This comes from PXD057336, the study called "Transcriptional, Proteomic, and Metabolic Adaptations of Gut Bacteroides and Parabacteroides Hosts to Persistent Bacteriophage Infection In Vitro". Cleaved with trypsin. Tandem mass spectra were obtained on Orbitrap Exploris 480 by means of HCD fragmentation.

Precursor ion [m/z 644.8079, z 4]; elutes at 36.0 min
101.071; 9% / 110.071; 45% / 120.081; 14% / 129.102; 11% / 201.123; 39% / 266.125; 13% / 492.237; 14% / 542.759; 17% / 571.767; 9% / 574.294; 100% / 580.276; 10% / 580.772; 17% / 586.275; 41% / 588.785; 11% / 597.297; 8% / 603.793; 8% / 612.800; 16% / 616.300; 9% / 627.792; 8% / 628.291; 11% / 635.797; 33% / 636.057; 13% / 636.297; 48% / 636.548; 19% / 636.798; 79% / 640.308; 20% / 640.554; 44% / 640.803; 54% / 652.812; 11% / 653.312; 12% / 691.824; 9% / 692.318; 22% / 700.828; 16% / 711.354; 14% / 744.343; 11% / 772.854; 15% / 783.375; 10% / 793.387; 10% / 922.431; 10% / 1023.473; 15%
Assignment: DIKREEFNGSQTSTGNTHPSNTR [0.90]
Modified residues: none
Calculated mass: 2575.2011 Da
Precursor error: +0.5 ppm
Matched intensity: 73%
Bonds covered: 10 of 22
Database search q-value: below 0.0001
Labelled peaks:
574.294,y5
711.354,y6
492.237,y9 2+
542.759,y10 2+
586.275,y11 2+
636.798,y12 2+
700.828,y13 2+
744.343,y14 2+
772.854,y15 2+
783.375,y21 3+
588.785,b10 2+
652.812,b11 2+
627.792,y12-H2O 2+
628.291,y12-NH3 2+
691.824,y13-H2O 2+
692.318,y13-NH3 2+
580.276,b10-NH3 2+
201.123,a2
640.308,p-H2O 4+
640.554,p-NH3 4+
101.071,imm(Q)
110.071,imm(H)
120.081,imm(F)
640.803,p-NH3 4+ isotope
653.312,b11 2+ isotope
Probably co-isolated: AGHTEATIDM[Oxidation]AR (2+, m/z 644.80): b3 266.125, y7 793.387, y8 922.431, y9 1023.473